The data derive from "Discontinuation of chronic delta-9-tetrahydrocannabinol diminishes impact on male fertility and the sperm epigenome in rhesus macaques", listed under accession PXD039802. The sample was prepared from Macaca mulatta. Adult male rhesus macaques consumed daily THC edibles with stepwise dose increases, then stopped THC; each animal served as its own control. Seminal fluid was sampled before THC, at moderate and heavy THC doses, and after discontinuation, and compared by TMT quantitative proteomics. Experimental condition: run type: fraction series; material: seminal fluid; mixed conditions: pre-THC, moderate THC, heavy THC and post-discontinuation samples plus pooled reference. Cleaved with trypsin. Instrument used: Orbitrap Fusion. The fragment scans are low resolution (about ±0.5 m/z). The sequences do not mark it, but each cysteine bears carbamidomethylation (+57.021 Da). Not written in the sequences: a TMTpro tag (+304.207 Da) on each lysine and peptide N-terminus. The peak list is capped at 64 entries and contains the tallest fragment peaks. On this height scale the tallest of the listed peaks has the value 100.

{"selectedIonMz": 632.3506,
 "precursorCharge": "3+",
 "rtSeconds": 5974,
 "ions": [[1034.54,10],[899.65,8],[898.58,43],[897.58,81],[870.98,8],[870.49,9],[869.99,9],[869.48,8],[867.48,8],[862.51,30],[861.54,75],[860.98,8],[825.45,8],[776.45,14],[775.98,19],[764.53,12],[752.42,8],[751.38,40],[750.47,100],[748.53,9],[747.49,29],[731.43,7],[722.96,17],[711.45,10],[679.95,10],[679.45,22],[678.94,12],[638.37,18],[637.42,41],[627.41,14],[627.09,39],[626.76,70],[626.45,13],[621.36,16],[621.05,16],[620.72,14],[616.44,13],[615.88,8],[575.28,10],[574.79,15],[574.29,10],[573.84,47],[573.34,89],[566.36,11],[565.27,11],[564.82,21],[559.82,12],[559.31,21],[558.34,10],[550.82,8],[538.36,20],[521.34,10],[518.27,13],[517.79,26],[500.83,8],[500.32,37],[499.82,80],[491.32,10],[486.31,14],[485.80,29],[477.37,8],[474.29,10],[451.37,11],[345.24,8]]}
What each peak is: 345.24 [y3 +VAR]; 474.29 [y4 +E]; 637.42 [y5 +Y]; 750.47 [y6 +L]; 897.58 [y7 +F]; 1034.54 [y8 +H]; 517.79 [y8²⁺]; 731.43 [y12²⁺]; 521.34 [b2 +ES]; 747.49 [b4 +LL]; 861.54 [b5 +N]; 499.82 [b6²⁺ +H]; 573.34 [b7²⁺ +F]; 711.45 [b9²⁺ +LY]; 775.98 [b10²⁺ +E]; 825.45 [b11²⁺ +V]; 860.98 [b12²⁺ +A]; 616.44 [b3-H2O]; 621.05 [b8-H2O²⁺]; 626.76 [p-H2O³⁺]; 638.37 [y5+i]; 748.53 [b4+i]; 751.38 [y6+i]; 862.51 [b5+i]; 898.58 [y7+i]
Proposed sequence: ESLLNHFLYEVAR (very high, 99%)
Mods: only the fixed ones
Elemental formula: C81[13C]7H136N20[15N]2O24
Calculated monoisotopic mass: 1894.0273 Da
Precursor mass error: +1.4 ppm
Share of listed intensity explained: 60%
Backbone bonds with an ion: 11 of 12
Precursor neutral mass: 1894.030 Da